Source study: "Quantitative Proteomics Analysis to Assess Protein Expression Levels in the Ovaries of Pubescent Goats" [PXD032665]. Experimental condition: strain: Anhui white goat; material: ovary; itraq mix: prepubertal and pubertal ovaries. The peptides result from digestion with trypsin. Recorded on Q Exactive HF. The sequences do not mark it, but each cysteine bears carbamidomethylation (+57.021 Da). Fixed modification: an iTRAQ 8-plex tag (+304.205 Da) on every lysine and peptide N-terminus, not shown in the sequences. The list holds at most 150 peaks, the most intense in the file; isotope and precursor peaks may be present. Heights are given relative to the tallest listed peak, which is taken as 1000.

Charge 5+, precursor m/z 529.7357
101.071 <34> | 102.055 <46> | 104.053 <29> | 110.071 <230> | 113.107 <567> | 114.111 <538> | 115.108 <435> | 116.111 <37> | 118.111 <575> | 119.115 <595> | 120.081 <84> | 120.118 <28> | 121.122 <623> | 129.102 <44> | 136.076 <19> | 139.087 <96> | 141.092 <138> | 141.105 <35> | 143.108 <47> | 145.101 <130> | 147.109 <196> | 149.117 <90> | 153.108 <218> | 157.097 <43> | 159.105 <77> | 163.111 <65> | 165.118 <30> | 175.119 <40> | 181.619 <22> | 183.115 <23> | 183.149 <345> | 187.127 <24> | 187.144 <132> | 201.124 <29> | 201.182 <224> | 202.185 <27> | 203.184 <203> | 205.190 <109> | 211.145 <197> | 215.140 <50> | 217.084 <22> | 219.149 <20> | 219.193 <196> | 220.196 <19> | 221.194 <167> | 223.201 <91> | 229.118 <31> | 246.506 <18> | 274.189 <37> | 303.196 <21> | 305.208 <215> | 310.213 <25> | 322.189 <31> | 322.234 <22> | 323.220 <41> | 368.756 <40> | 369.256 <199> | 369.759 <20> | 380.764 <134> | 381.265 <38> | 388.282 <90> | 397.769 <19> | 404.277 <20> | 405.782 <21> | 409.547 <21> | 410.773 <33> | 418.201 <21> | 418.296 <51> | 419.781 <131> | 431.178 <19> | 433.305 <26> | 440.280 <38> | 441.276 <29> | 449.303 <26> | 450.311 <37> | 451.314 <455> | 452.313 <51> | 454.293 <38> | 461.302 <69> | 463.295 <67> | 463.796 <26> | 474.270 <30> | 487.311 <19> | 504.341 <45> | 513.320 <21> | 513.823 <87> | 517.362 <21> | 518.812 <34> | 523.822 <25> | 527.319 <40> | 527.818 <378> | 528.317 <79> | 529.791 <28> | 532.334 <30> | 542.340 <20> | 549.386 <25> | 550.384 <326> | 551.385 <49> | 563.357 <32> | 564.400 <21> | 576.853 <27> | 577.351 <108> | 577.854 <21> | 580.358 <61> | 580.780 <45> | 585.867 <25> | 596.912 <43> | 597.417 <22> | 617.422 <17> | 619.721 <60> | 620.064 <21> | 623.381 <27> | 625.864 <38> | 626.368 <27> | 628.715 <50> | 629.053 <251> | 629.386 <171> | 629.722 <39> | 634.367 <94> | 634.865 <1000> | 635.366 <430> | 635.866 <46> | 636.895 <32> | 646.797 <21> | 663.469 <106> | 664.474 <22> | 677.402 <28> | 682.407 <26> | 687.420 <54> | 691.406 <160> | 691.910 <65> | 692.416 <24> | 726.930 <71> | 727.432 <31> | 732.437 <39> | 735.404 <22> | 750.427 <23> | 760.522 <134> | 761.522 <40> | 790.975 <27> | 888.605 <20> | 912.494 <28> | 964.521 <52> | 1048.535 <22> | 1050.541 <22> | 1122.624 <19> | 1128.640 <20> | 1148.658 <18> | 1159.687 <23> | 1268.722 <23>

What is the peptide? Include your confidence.
  KTSEVDLAKPLVK (0.99)

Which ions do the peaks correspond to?
ion	m/z
y1	451.314
y2	550.384
y3	663.469
y4	760.522
y4^2+	380.764
y5^2+	596.912
b1^2+	369.256
b2^2+	419.781
b3^2+	463.295
b4^2+	527.818
b5^2+	577.351
b6	1268.722
b6^2+	634.865
b7^2+	691.406
b8^2+	726.930
b9^3+	629.053
y1-H2O	433.305
b2-H2O^2+	410.773
b3-H2O^2+	454.293
b4-H2O^2+	518.812
b6-H2O^2+	625.864
b7-H2O^2+	682.407
int(PL-CO)	183.149
int(EV-CO)	201.124
int(PL)	211.145
int(EV)	229.118
int(PLV)	310.213
int(AK)	504.341
int(LAK)	617.422
immonium E	102.055
whole tag	305.208
tag reporter	113.107
tag reporter	114.111
tag reporter	115.108
tag reporter	116.111
tag reporter	118.111
tag reporter	119.115
tag reporter	120.118
tag reporter	121.122
b1^2+ isotope	369.759
y4^2+ isotope	381.265
y1 isotope	452.313
b3^2+ isotope	463.796
b4^2+ isotope	528.317
y2 isotope	551.385
b5^2+ isotope	577.854
y5^2+ isotope	597.417
b6-H2O^2+ isotope	626.368
b9^3+ isotope	629.386
b9^3+ 2nd isotope	629.722
b6^2+ isotope	635.366
b6^2+ 2nd isotope	635.866
y3 isotope	664.474
b7^2+ isotope	691.910
b7^2+ 2nd isotope	692.416
b8^2+ isotope	727.432
y4 isotope	761.522

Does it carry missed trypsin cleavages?
The missed-cleavage count is 1, with no cut after K1.

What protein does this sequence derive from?
Programmed cell death 6-interacting protein (PDCD6IP, A0A452GBJ0), residues 11 to 23 (shared; other genes: 4).

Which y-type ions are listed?
y1, y2, y3, y4 and y5.